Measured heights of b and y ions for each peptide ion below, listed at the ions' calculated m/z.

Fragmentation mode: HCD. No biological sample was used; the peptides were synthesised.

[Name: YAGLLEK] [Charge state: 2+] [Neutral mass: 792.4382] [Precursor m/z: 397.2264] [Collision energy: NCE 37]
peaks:
147.113 = 854 y1
235.108 = 348 b2
276.155 = 999 y2
292.129 = 232 b3
389.239 = 709 y3
502.324 = 130 y4
559.345 = 507 y5
630.382 = 434 y6

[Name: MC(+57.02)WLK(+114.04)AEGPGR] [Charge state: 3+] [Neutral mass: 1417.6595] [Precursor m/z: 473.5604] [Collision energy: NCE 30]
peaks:
165.100 = 90 y3^2+
175.119 = 100 y1
193.611 = 20 y4^2+
232.140 = 40 y2
292.078 = 559 b2
329.193 = 240 y3
386.215 = 999 y4
414.720 = 260 y7^2+
417.193 = 40 b5^2+
471.262 = 110 y8^2+
478.158 = 400 b3
515.257 = 629 y5
564.301 = 120 y9^2+
586.294 = 969 y6
591.242 = 160 b4
644.317 = 60 y10^2+
828.432 = 230 y7
833.380 = 20 b5
941.516 = 100 y8

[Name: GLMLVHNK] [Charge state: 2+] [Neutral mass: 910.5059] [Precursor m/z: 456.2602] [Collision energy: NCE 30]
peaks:
147.113 = 230 y1
171.113 = 400 b2
261.156 = 400 y2
302.153 = 280 b3
305.687 = 40 y5^2+
371.207 = 300 y6^2+
398.215 = 659 y3
415.237 = 70 b4
427.749 = 110 y7^2+
497.283 = 729 y4
610.367 = 869 y5
741.408 = 999 y6

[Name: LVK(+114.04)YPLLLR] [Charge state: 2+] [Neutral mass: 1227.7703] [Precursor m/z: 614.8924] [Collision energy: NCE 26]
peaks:
175.119 = 60 y1
213.160 = 190 b2
288.203 = 60 y2
401.287 = 40 y3
455.298 = 410 b3
508.816 = 989 y7^2+
514.371 = 20 y4
558.350 = 350 y8^2+
611.424 = 919 y5
618.361 = 190 b4
774.487 = 999 y6
828.498 = 20 b6
941.582 = 20 b7
1016.625 = 669 y7
1054.666 = 30 b8
1115.693 = 20 y8

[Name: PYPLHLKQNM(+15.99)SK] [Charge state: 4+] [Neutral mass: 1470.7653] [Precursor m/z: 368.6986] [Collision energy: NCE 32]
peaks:
147.113 = 340 y1
234.145 = 318 y2
261.123 = 999 b2
304.663 = 159 b5^2+
334.511 = 91 y8^3+
358.176 = 272 b3
361.205 = 45 b6^2+
372.206 = 45 y9^3+
376.192 = 136 y6^2+
381.180 = 159 y3
404.557 = 159 y10^3+
425.253 = 45 b7^2+
432.734 = 114 y7^2+
471.260 = 136 b4
489.282 = 114 b8^2+
495.223 = 182 y4
501.263 = 500 y8^2+
557.805 = 204 y9^2+
608.319 = 91 b5
623.282 = 227 y5
721.403 = 45 b6
751.377 = 272 y6
864.461 = 204 y7
1001.520 = 45 y8

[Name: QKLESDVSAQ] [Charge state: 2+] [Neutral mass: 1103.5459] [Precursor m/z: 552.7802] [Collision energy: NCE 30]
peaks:
147.076 = 999 y1
218.114 = 350 y2
257.161 = 20 b2
305.146 = 100 y3
351.177 = 30 b6^2+
370.245 = 30 b3
400.711 = 20 b7^2+
444.227 = 30 b8^2+
479.746 = 20 b9^2+
499.287 = 30 b4
586.320 = 20 b5
606.273 = 10 y6
701.346 = 70 b6
800.415 = 70 b7
887.447 = 70 b8
958.484 = 110 b9

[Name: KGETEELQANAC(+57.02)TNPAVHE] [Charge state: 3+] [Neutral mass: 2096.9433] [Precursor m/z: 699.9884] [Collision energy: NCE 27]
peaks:
148.060 = 200 y1
276.642 = 140 y5^2+
285.119 = 490 y2
384.188 = 160 y3
394.195 = 110 b7^2+
458.225 = 220 b8^2+
464.203 = 100 y8^2+
493.743 = 400 b9^2+
499.722 = 110 y9^2+
545.257 = 120 b5
550.765 = 140 b10^2+
552.278 = 969 y5
586.283 = 999 b11^2+
666.321 = 280 y6
674.299 = 480 b6
767.368 = 719 y7
787.383 = 629 b7
915.442 = 689 b8
927.399 = 819 y8
986.479 = 420 b9
998.436 = 350 y9
1100.522 = 230 b10
1112.479 = 250 y10
1171.559 = 140 b11

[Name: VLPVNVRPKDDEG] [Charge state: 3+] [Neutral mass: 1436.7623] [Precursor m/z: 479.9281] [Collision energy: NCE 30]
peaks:
213.160 = 160 b2
310.213 = 20 b3
515.252 = 80 y9^2+
564.786 = 100 y10^2+
613.312 = 999 y11^2+
660.284 = 40 y6
669.854 = 30 y12^2+
816.385 = 20 y7
915.453 = 20 y8
1029.496 = 110 y9
1128.564 = 30 y10

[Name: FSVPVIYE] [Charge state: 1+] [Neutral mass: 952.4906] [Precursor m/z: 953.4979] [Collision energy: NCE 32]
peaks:
235.108 = 120 b2
311.124 = 490 y2
334.176 = 70 b3
424.208 = 350 y3
431.229 = 420 b4
530.297 = 140 b5
620.329 = 999 y5
643.381 = 40 b6
719.397 = 50 y6

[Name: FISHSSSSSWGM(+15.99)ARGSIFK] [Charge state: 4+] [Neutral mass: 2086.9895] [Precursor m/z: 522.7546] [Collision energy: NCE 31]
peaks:
147.113 = 549 y1
243.129 = 220 b4^2+
261.160 = 210 b2
286.645 = 30 b5^2+
294.181 = 370 y2
390.203 = 30 y10^3+
485.251 = 90 b4
491.761 = 999 y9^2+
572.283 = 90 b5
580.942 = 250 y16^3+
584.800 = 729 y10^2+
609.953 = 440 y17^3+
628.316 = 509 y11^2+
647.648 = 210 y18^3+
647.969 = 180 b18^3+
659.315 = 40 b6
671.832 = 210 y12^2+
715.348 = 170 y13^2+
746.347 = 80 b7
802.380 = 460 y15^2+
841.373 = 110 b16^2+
920.411 = 40 b9
982.514 = 110 y9

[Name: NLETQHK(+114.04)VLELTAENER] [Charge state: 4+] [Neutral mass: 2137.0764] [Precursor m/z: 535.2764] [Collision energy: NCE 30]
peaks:
175.119 = 120 y1
228.134 = 200 b2
304.162 = 60 y2
309.646 = 60 y5^2+
357.177 = 70 b3
360.170 = 50 y6^2+
418.204 = 450 y3
458.225 = 30 b4
532.778 = 30 b8^2+
547.247 = 789 y4
589.320 = 50 b9^2+
618.284 = 999 y5
653.841 = 80 b10^2+
708.378 = 30 y11^2+
710.383 = 60 b11^2+
719.332 = 559 y6
832.416 = 130 y7
961.458 = 90 y8
1064.548 = 30 b8
1074.543 = 50 y9
1177.632 = 20 b9

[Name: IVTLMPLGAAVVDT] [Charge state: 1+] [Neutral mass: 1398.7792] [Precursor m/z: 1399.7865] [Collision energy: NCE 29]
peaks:
213.160 = 40 b2
314.207 = 210 b3
427.292 = 290 b4
558.332 = 340 b5
632.325 = 50 y7
655.385 = 140 b6
768.469 = 80 b7
825.490 = 60 b8
842.462 = 999 y9
896.527 = 230 b9
967.565 = 330 b10
973.502 = 160 y10
1066.633 = 210 b11
1280.728 = 50 b13